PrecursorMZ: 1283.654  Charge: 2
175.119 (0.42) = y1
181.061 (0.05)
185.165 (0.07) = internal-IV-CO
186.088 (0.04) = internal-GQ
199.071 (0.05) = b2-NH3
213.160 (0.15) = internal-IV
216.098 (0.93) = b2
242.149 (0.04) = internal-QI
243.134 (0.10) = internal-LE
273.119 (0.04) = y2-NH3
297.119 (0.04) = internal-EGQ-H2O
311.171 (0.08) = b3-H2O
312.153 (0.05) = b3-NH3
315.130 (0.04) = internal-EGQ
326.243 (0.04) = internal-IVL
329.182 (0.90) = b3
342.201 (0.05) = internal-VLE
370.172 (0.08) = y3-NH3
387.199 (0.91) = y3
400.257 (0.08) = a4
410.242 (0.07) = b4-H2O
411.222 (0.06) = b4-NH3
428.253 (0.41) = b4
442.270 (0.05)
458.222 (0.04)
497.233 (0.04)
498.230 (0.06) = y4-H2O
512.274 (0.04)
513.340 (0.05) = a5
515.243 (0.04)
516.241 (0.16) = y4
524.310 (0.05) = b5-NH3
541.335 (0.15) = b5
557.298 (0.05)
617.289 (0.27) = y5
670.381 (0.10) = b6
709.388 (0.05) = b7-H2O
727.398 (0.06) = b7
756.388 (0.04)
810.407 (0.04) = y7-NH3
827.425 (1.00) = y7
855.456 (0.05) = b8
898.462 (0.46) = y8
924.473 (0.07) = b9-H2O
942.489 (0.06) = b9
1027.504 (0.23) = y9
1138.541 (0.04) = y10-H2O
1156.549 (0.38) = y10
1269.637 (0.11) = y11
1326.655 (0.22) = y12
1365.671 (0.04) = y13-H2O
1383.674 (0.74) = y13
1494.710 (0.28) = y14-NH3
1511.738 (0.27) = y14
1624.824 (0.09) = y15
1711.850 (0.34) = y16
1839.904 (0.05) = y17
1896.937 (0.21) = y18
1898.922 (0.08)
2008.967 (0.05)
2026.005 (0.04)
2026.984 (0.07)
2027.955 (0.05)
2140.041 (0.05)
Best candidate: SQIVLEGQSLQGGIEEAPITEPDR (prob. 99%)
Modifications: none
Elemental formula: C109H180N30O41
Calculated monoisotopic mass: 2565.2922 Da
Share of listed intensity explained: 94%
Cleavages seen: 20 of 23

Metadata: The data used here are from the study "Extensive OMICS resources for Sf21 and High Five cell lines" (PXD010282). Species in the dataset: Spodoptera frugiperda and Trichoplusia ni. Conditions of this sample: strain: Sf21; material: cells; extract: tryptic peptides, high pH reversed-phase prefractionated; method: MaxQuant Andromeda peak list, HCD FTMS. The protein sample was treated with trypsin for digestion. Fragments with a clear isotope pattern were recalculated as singly charged ions.